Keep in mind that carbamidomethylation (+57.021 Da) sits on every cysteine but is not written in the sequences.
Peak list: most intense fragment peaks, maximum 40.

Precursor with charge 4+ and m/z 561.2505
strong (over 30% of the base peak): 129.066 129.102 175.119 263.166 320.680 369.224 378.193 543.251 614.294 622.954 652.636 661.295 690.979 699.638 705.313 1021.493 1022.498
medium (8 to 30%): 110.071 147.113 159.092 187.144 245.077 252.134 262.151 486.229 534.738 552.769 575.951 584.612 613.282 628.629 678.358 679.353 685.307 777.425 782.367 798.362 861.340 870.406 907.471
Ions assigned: y1 +R = 175.119; y3 +PP = 369.224; y4^2+ +R = 263.166; y5^2+ +D = 320.680; y6^2+ +D = 378.193; y7 +D = 870.406; y8^2+ +T = 486.229; y15^3+ = 628.629; y17^3+ +DD = 705.313; b2 +GA = 129.066; y9-H2O^2+ = 534.738; y10-NH3^2+ = 613.282; y13-NH3^2+ = 798.362; imm W = 159.092
Sequence: GADDDRPSWRN(deam)TDDDRPPR (0.90); or GADDDRPSWRNTDDDRPPR with an M+1 precursor (0.05)
PTMs: deamidation on N11
Matched intensity: 38%
Cleavages seen: 9 of 18

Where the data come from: Sample organism: Homo sapiens. Experimental condition: clinical group: histologically normal; time: adult; material: retina; extract: SDS-PAGE gel protein fractionation; method: gel fractionation, LTQ Orbitrap Elite; fraction: 04. Proteins were subjected to digestion with trypsin. MS2 fragmentation method: HCD.